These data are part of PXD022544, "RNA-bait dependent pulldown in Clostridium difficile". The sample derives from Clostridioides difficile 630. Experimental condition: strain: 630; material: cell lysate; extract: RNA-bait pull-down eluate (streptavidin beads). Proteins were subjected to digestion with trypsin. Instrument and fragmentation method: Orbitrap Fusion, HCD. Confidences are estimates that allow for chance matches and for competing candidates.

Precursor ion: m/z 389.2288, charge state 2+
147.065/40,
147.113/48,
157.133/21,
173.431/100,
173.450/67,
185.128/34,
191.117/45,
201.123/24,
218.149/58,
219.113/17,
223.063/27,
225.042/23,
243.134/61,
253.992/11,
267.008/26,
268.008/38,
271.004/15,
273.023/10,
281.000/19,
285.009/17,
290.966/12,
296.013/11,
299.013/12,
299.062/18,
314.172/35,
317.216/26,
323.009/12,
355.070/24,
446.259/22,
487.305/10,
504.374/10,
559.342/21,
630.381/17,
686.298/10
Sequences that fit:
1. FAIEVAK 0.99
Mods: none
Bond coverage: 6 of 6
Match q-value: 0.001
Protein match: DUF1177 domain-containing protein (CD630_07800, Q189X3)
Taxon: Clostridioides difficile
Precursor neutral mass: 776.443 Da
Residues the ladder does not order: none
Interpreted peaks: y1 (147.113); y2 (218.149); y3 (317.216); y4 (446.259); y5 (559.342); y6 (630.381); b2 (219.113); y2-NH3 (201.123); a2 (191.117); AIE internal (314.172)